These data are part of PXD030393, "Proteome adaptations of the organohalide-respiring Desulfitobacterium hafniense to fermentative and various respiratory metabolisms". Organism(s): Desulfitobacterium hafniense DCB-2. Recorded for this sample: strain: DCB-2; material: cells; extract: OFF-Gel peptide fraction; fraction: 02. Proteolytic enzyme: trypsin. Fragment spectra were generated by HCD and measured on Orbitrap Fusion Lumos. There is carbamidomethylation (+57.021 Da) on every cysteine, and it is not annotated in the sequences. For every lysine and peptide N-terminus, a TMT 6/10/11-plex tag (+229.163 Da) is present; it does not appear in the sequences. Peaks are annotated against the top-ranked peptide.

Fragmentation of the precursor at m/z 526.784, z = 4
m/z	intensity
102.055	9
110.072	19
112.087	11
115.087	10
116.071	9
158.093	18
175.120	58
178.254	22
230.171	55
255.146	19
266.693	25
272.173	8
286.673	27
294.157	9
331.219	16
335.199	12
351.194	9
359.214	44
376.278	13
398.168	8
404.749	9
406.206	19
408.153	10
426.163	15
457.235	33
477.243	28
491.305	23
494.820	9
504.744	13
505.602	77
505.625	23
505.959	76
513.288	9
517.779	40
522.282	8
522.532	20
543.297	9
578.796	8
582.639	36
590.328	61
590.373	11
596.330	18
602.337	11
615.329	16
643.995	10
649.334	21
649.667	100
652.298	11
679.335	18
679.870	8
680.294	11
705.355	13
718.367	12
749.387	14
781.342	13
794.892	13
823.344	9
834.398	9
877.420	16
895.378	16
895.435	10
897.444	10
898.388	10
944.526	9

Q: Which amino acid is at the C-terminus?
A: Arginine (R)

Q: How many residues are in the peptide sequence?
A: 15 residues.

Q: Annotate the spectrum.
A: imm(E) 102.055; imm(R-NH3) 112.087; y1-NH3 158.093; y1 175.120; tag ion 230.171; a1 331.219; b4++ 335.199; b1 359.214; y4 406.206; b6++ 457.235; y5 477.243; b9+++ 505.602; b3 513.288; precursor-H2O++++ 522.282; precursor-NH3++++ 522.532; b10+++ 543.297; y14+++ 582.639; y6 590.328; y9++ 596.330; int(EDK) 602.337; y7 705.355; y11++ 718.367; b9-NH3++ 749.387; y8 834.398

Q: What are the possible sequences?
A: EPGREDKEDIASGSR (very high)

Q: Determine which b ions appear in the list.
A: b1, b3, b4, b6, b9 and b10.